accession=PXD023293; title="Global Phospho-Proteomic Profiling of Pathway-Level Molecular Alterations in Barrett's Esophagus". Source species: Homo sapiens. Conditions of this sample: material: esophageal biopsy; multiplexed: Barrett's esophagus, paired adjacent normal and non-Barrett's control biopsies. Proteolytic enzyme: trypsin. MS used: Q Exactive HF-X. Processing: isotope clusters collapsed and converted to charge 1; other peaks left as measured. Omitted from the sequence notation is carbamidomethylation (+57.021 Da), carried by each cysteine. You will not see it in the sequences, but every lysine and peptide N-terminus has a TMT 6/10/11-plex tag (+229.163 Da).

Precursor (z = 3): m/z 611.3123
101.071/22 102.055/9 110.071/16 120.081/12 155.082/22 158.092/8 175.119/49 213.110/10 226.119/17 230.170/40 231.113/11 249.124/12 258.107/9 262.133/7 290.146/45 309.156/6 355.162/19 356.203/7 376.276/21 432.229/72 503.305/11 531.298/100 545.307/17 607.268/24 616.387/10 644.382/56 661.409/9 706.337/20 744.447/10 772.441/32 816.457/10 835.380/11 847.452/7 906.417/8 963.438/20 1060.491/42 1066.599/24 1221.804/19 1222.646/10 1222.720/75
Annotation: imm(Q) = 101.071, imm(E) = 102.055, int. PG = 155.082, y1-NH3+ = 158.092, y1+ = 175.119, int. QP = 226.119, cleaved tag = 230.170, int. GAE = 258.107, y2+ = 290.146, int. PGAE = 355.162, b2+ = 432.229, a3+ = 503.305, b3+ = 531.298, y5+ = 607.268, a4+ = 616.387, b4+ = 644.382, y6+ = 706.337, a5+ = 744.447, b5+ = 772.441, y7+ = 835.380, y8+ = 906.417, y9+ = 963.438, y10+ = 1060.491
Suggested sequence: SDVLQPGAEVTTDDR
Assignment confidence: almost certain
Next best: -
Modified residues: only the fixed ones
Elemental formula: C73[13C]4H127N20[15N]O30
Monoisotopic mass: 1830.9162 Da
Bond coverage: 11 of 14
Stretches of unproven order: S1-D2, T11-D13